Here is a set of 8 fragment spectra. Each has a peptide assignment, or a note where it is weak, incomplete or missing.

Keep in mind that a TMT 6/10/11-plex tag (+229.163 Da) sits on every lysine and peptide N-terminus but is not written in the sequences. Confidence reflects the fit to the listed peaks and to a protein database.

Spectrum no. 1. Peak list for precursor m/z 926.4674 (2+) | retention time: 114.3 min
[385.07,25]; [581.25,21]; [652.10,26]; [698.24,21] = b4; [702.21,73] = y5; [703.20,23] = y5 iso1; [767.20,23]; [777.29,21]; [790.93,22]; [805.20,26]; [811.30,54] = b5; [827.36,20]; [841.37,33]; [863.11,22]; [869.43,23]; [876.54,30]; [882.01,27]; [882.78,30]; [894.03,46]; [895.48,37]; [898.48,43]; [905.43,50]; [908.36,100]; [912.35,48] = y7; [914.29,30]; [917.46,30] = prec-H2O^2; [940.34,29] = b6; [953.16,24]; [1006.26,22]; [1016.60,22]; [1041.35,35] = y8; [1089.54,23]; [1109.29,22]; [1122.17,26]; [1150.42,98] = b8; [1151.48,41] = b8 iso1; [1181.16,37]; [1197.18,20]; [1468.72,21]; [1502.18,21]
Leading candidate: EPELLEPIPYEFM[Oxidation], probability 50%

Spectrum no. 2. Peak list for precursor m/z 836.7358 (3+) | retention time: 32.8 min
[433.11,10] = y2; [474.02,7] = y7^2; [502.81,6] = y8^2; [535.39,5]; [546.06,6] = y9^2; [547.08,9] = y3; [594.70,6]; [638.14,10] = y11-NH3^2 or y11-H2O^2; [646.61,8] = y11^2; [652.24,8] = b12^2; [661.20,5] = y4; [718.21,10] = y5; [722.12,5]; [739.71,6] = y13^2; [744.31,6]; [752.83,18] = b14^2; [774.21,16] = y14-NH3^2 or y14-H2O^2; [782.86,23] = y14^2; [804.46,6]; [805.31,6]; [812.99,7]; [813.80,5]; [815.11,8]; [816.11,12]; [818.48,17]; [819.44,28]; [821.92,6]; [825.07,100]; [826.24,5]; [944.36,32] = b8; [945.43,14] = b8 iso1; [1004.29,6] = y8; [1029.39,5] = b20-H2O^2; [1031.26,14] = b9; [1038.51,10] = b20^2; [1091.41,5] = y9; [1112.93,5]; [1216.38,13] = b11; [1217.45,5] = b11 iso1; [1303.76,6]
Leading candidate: GPSGTDTVSGQSNSGNN[Deamidated]GNNGK, probability 75%; else GPSGTDTVSGQSNSGN[Deamidated]NGNNGK, probability 15%

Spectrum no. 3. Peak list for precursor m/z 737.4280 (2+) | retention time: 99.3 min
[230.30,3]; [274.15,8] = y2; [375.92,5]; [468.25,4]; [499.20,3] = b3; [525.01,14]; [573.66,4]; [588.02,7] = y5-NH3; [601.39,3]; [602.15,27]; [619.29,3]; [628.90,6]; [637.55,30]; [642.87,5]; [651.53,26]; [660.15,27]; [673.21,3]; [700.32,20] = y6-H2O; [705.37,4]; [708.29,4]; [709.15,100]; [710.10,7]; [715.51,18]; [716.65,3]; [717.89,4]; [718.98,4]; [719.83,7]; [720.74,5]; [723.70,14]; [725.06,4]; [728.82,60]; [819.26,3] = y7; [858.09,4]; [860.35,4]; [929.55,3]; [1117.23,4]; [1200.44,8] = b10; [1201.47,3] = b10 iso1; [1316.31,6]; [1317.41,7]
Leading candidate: AVVVGTITDDVR, probability 30%

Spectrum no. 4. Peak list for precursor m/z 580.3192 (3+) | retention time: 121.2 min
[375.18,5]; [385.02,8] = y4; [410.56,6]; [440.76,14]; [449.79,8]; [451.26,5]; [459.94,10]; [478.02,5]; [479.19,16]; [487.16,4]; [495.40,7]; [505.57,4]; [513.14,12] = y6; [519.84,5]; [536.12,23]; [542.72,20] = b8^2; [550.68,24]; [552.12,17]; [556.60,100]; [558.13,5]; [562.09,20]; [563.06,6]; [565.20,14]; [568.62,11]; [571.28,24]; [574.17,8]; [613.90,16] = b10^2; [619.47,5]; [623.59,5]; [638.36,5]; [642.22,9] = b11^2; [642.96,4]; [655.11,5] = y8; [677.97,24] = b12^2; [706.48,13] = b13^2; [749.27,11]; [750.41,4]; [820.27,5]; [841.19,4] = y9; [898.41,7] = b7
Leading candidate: AGQVVTIWAAGAGATH, probability 90%
Chemical formula: C75[13C]4H124N21[15N]O22; Precursor error: -0.4 ppm

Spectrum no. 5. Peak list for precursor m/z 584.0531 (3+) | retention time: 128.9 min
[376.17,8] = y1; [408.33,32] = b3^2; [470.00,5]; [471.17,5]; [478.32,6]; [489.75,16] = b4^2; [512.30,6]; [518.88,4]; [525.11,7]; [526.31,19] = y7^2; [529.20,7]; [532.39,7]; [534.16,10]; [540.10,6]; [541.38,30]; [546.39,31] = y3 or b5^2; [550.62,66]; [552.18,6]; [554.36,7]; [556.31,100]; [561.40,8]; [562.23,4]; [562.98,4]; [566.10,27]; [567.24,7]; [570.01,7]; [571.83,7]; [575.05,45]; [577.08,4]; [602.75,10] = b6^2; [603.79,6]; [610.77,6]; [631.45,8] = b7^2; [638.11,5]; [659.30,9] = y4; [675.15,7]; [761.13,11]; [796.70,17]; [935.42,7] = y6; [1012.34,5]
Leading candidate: KLDYILGLK, probability 99%
Chemical formula: C75[13C]12H147N14[15N]3O19; Precursor error: +0.1 ppm

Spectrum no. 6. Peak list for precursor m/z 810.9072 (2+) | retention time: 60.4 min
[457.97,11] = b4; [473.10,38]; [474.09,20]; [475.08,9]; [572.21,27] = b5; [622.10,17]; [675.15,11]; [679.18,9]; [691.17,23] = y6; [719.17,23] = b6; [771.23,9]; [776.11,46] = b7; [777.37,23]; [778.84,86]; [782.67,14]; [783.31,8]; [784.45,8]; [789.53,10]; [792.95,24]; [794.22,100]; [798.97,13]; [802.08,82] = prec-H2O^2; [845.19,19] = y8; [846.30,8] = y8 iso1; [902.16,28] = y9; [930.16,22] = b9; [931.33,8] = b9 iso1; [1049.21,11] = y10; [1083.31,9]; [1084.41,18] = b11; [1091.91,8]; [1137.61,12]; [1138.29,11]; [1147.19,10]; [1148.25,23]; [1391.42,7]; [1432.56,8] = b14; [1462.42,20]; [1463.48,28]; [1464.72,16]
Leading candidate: GGGGNFGPGPGSNFR[Methyl], probability 90%
Chemical formula: C68[13C]4H106N21[15N]O21; Precursor error: -0.6 ppm

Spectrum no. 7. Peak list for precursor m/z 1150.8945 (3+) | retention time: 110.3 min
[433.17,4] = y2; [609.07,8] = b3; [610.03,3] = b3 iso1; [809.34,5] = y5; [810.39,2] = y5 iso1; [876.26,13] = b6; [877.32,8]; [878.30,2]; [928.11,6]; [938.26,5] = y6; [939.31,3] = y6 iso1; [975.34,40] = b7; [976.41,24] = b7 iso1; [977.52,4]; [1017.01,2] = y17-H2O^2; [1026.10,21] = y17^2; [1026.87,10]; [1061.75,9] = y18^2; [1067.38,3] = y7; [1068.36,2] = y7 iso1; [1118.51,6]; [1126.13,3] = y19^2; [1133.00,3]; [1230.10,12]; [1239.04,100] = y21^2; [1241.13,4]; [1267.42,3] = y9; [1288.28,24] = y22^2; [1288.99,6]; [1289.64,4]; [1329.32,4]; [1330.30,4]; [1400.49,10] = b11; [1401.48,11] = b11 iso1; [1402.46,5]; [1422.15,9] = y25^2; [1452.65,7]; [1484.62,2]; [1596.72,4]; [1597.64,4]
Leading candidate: S[Phospho]PDPGIVPQEAPVGNSLSELSEENFDGK, probability 80%

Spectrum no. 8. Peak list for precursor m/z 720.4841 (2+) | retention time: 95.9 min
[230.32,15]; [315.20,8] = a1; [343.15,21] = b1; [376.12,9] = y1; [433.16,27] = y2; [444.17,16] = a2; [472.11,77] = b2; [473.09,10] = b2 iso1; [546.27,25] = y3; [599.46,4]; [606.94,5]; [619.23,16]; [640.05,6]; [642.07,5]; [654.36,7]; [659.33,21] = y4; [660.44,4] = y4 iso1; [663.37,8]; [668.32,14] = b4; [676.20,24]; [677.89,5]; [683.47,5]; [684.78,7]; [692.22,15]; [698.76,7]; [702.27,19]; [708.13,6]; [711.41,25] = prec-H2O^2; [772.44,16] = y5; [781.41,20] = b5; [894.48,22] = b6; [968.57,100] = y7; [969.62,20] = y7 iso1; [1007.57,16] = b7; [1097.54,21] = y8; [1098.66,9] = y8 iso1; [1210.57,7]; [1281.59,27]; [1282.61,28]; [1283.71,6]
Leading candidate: LEPVLLLGK, probability 99%
Chemical formula: C63[13C]8H124N12[15N]2O16; Precursor error: +0.5 ppm

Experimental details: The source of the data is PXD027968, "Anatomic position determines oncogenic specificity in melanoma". Origin (species): Homo sapiens. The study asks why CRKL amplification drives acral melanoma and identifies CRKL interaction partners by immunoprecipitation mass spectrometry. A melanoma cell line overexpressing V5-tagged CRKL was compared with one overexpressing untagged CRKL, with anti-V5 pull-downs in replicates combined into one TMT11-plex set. Recorded for this sample: strain: WM3918; material: melanoma cells; genotype: CRKL overexpression; extract: anti-V5 immunoprecipitation; multiplexed groups: V5-tagged CRKL bait (6 replicates) and untagged CRKL control (5 replicates). The digestion used trypsin. Instrument and fragmentation method: Orbitrap Fusion Lumos, CID. Low-resolution MS/MS; allow 0.5 m/z on fragment masses.